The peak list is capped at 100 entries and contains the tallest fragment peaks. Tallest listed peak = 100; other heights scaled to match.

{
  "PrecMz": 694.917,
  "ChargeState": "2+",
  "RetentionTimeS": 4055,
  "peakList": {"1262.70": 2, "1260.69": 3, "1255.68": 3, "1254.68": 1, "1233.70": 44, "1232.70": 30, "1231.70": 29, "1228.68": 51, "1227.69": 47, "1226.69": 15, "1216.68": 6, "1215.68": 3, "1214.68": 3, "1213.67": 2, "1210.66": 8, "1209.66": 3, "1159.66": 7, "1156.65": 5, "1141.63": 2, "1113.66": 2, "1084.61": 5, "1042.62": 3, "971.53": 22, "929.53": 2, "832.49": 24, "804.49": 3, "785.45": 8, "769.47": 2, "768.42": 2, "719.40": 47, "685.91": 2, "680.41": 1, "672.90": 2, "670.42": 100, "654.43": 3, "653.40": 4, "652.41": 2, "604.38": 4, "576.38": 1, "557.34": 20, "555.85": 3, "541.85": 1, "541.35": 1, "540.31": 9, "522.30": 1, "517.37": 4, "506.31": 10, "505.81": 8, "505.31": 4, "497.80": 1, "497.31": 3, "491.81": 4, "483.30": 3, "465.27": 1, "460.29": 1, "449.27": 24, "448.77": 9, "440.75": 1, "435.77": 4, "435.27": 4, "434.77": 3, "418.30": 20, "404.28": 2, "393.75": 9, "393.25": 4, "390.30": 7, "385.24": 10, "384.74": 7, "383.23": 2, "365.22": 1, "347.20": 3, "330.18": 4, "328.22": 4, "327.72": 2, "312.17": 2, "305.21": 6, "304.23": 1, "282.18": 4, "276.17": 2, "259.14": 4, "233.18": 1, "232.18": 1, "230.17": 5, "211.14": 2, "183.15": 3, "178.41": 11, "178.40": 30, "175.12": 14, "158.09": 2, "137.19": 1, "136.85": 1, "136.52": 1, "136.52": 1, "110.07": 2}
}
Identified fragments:
175.12,y1
276.17,y2
347.20,y3
460.29,y4
557.34,y5
670.42,y6
785.45,y7
971.53,y8
418.30,b1
604.38,b2
719.40,b3
832.49,b4
929.53,b5
1042.62,b6
1113.66,b7
158.09,y1-NH3
259.14,y2-NH3
330.18,y3-NH3
540.31,y5-NH3
652.41,y6-H2O
653.40,y6-NH3
768.42,y7-NH3
390.30,a1
576.38,a2
804.49,a4
685.91,precursor-H2O 2+
282.18,PLA internal
383.23,PLAT internal
305.21,intact tag
Match: (+304.21)-LWDIPLATR [99%]
PTMs: a TMTpro tag on the N-terminus
Elemental formula: C59[13C]7H106N14[15N]2O16
Calculated monoisotopic mass: 1387.8148 Da
Matched intensity: 41%
Bonds covered: 8 of 8
Protein: tRNA endonuclease ANKZF1 (ANKZF1, Q9H8Y5)
Protein positions: 321-329
Species: Homo sapiens
Residues the ladder does not order: none

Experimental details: Sample origin: Homo sapiens. Proteolysis was carried out with trypsin. Instrument = Orbitrap Fusion Lumos; fragmentation = HCD.